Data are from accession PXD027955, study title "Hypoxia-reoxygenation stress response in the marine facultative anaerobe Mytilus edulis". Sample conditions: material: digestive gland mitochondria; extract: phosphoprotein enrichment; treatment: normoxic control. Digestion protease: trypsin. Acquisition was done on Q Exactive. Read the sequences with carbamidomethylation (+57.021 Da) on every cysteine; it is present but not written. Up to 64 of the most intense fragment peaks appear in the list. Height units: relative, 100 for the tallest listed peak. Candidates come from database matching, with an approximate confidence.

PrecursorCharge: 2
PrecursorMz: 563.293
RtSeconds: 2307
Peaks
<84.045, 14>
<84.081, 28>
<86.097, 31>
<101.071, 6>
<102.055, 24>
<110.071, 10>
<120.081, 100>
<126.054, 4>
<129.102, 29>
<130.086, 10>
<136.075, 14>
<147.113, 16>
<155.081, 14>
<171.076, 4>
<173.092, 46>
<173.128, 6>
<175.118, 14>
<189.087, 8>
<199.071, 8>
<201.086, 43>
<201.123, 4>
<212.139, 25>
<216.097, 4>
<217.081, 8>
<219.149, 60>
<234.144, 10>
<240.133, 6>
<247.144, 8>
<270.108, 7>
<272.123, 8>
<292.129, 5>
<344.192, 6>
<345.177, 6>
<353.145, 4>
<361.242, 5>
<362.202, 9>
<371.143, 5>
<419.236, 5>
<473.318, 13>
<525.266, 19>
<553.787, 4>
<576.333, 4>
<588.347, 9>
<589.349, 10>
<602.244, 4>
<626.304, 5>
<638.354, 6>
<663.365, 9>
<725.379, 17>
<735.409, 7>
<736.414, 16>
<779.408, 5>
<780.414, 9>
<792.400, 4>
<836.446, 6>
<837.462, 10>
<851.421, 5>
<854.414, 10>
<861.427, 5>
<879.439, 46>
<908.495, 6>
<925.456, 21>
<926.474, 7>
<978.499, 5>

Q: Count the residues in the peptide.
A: 10 residues.

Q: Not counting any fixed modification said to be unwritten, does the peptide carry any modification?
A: None.

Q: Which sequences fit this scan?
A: FVSESTNTLK - 0.99

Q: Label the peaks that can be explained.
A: immonium E-H2O at 84.045; immonium K-NH3 at 84.081; immonium L/I at 86.097; immonium E at 102.055; immonium F at 120.081; y1-H2O at 129.102; y1-NH3 at 130.086; y1 at 147.113; a2 at 219.149; b2 at 247.144; y3 at 361.242; y5 at 576.333; y6 at 663.365; y7 at 792.400; y8-H2O at 861.427; y8 at 879.439; y9 at 978.499

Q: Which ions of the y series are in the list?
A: y1, y3, y5, y6, y7, y8 and y9.

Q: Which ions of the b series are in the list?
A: b2.

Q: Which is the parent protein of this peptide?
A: Uncharacterized protein (MEDL_56322, A0A8S3UD98), residues 99 to 108.

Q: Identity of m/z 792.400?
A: Identity of m/z 792.400: y7 - the last 7 residues (ESTNTLK), charge 1+.